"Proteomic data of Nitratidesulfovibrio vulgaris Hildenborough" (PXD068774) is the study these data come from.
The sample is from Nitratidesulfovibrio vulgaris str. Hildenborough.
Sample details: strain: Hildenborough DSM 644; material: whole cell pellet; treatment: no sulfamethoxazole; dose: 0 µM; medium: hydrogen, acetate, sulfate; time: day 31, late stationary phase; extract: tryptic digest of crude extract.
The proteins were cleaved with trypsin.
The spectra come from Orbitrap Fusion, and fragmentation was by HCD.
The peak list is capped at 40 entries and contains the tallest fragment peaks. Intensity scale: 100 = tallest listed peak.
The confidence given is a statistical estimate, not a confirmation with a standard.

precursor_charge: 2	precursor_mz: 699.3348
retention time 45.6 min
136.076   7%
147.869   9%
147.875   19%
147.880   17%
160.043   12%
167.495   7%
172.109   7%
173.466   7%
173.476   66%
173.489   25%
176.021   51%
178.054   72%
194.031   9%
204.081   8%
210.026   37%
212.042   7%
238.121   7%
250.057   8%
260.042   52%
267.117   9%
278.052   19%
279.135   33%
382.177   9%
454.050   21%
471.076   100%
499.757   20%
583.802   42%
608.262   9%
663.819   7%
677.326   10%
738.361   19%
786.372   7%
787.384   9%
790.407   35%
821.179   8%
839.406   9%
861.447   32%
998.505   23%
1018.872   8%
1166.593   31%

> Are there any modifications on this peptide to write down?
Yes. Present: carbamidomethylation on C2.

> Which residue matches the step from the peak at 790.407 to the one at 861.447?
With a residue mass of 71.037, alanine (A) matches the gap of 71.040.

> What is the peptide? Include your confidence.
  AC(cam)PAHAISQETGR	99%

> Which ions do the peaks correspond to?
mz,ion
677.33,y6
790.41,y7
861.45,y8
998.51,y9
499.76,y9²⁺
1166.59,y11
583.80,y11²⁺
663.82,y12²⁺
608.26,b6
204.08,a2